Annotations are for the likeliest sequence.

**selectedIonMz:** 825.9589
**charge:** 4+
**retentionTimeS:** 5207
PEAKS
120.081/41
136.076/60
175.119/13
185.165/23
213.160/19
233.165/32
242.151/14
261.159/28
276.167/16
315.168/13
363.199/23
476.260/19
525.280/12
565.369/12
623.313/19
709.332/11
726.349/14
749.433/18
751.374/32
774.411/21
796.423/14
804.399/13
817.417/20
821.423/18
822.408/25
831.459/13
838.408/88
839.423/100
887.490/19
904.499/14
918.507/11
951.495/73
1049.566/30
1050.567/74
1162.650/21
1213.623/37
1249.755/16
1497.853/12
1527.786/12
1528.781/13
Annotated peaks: imm F 120.081, imm Y 136.076, y1 175.119, internal-LV-CO 185.165, internal-LV 213.160, a2 233.165, internal-LQ 242.151, b2 261.159, y2 276.167, internal-SNI 315.168, y3 363.199, internal-PIILQ 565.369, y5 623.313, b6 726.349, y6 751.374, y7-CH4SO 774.411, b7-H2O 821.423, b7-NH3 822.408, y7 838.408, b7 839.423, y8-CH4SO 887.490, y8 951.495, b9 1049.566, y9 1050.567, b10 1162.650, y10 1213.623, y13 1527.786, y13 iso1 1528.781
Putative peptide: LFYTSNIPIILQSALVSNLYVISQM(+15.99)LSTR - 90%
Calculated mass: 3299.7839 Da
Bond coverage: 15 of 28
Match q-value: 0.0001
Stretches of unproven order: L1-F2, Y3-N6, P8-I9, L11-V16, S17-L19, M25-L26

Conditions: In terms of species, the sample is from Scophthalmus maximus. Experimental condition: material: liver lipid droplets; time: 48 hours post-injection; treatment: PBS injection (control). The protein sample was treated with trypsin for digestion. The fragmentation method was HCD, and the measurements were made on Q Exactive HF.